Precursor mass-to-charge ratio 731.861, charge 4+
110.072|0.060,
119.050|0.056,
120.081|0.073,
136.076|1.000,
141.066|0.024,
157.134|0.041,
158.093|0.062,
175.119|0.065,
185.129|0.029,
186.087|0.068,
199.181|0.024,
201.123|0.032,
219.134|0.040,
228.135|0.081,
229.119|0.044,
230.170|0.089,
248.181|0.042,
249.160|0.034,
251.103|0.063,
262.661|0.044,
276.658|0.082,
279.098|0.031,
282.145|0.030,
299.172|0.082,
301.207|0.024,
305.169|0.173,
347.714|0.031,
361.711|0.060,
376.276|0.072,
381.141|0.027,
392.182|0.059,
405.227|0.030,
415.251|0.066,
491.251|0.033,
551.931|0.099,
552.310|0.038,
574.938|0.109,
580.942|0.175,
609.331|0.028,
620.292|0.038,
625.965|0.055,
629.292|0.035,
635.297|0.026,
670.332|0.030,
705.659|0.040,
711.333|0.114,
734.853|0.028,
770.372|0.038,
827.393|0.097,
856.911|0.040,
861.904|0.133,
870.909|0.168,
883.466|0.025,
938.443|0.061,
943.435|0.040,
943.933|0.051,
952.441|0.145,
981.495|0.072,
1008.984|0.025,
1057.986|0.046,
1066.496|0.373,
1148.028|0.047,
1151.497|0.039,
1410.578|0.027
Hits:
* [TMT6plex]-ANHGLSGDSRDEANSYIDYLINALS, high
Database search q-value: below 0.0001 | Measured neutral mass: 2923.415 Da | Order not shown by the fragments: G7-D8, S9-D11, L20-A23, L24-S25
Annotation:
110.072 → imm. H
136.076 → imm. Y
157.134 → internal-AL-CO
158.093 → internal-AN-CO
185.129 → internal-AL
186.087 → internal-AN
201.123 → y2-H2O+
219.134 → y2+
228.135 → internal-IN
229.119 → internal-ID
230.170 → tag ion
251.103 → internal-SY
276.658 → b3++
279.098 → internal-DY
299.172 → internal-INA
301.207 → b1+
305.169 → b4++
361.711 → b5++
392.182 → internal-YID
405.227 → b6++
415.251 → b2+
491.251 → b8++
551.931 → b14+++
552.310 → b3+
580.942 → b15+++
609.331 → b4+
635.297 → b16+++
670.332 → b11++
711.333 → b18+++
734.853 → b12++
770.372 → b13++
827.393 → b14++
861.904 → b15-H2O++
870.909 → b15++
943.435 → b16-H2O++
943.933 → b16-NH3++
952.441 → b16++
981.495 → b8+
1008.984 → b17++
1057.986 → b18-NH3++
1066.496 → b18++
1148.028 → b19++

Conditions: The sample originates from Synechococcus elongatus PCC 7942 = FACHB-805. Conditions of this sample: strain: PCC 7942. Digestion protease: trypsin. Acquisition was done on Q Exactive HF.